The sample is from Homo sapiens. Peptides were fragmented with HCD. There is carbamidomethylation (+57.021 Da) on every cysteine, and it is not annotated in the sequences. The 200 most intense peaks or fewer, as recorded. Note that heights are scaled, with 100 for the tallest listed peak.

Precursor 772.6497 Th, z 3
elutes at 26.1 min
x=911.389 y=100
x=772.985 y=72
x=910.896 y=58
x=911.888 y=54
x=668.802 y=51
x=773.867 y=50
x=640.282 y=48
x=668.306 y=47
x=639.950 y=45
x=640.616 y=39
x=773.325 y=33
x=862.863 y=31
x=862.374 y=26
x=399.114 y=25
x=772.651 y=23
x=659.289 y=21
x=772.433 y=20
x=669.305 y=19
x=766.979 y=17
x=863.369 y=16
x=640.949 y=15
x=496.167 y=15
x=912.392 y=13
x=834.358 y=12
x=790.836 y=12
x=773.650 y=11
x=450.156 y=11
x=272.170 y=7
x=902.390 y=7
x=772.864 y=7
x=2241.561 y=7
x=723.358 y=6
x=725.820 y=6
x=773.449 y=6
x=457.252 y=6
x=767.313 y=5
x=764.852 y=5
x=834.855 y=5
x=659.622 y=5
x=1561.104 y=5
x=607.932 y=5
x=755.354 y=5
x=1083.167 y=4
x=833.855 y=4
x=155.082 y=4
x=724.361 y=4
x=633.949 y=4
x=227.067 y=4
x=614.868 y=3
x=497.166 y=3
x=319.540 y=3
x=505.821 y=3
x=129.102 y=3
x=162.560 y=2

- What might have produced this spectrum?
    [Gln->pyro-Glu]-QDDGPPGSEDPERDDHEGQPR	0.99

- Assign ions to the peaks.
  272.170 (y2), 457.252 (y4), 723.358 (y6), 668.306 (y11^2), 725.820 (y12^2), 833.855 (y14^2), 862.374 (y15^2), 910.896 (y16^2), 227.067 (b2), 399.114 (b4), 496.167 (b5), 659.289 (y11-H2O^2), 902.390 (y16-NH3^2), 766.979 (parent-NH3^3), 772.651 (parent^3), 155.082 (internal GP), 497.166 (internal DDHE), 668.802 (y11^2 13C), 669.305 (y11^2 13C2), 724.361 (y6 13C), 767.313 (parent-NH3^3 13C)

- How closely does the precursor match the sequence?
  By calculation the m/z is 772.6514, which means an error of -2.2 ppm.